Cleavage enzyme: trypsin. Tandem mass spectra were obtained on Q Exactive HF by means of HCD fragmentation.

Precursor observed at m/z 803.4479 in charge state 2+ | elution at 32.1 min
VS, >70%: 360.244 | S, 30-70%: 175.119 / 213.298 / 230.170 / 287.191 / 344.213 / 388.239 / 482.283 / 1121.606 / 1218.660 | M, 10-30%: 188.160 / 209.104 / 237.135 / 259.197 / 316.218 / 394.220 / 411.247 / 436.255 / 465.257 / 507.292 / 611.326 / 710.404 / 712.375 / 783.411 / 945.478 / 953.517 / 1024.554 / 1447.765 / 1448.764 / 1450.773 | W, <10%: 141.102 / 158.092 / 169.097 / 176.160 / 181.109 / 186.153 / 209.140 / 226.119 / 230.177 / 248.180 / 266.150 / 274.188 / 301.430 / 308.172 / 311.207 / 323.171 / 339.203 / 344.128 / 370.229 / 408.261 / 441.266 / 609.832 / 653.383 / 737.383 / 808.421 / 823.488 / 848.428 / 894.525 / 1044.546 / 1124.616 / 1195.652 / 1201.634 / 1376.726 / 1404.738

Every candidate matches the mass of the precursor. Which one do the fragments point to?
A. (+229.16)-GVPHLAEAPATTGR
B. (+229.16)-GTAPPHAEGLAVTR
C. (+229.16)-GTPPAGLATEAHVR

C fits best. Matched b and y fragment ions: 2 for A, 7 for B and 20 for C.

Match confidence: firm, 99%
Peak identities:
- y1, 175.119
- y2, 274.188
- y3, 411.247
- y4, 482.283
- y5, 611.326
- y6, 712.375
- y7, 783.411
- y9, 953.517
- y10, 1024.554
- y11, 1121.606
- y12, 1218.660
- y12 2+, 609.832
- b1, 287.191
- b2, 388.239
- b5, 653.383
- b6, 710.404
- b7, 823.488
- b8, 894.525
- b10, 1124.616
- b11, 1195.652
- y1-NH3, 158.092
- y3-NH3, 394.220
- y4-NH3, 465.257
- y12-NH3, 1201.634
- b2-H2O, 370.229
- a1, 259.197
- a2, 360.244
- int(PA-CO), 141.102
- int(PA), 169.097
- int(AH-CO), 181.109
- int(AH), 209.104
- int(HV-CO), 209.140
- int(PAG), 226.119
- int(HV), 237.135
- int(PPA), 266.150
- int(AHV), 308.172
- int(PPAG), 323.171
- int(PAGL), 339.203
- int(PPAGL), 436.255
- int(PPAGLA), 507.292
- cleaved tag, 230.170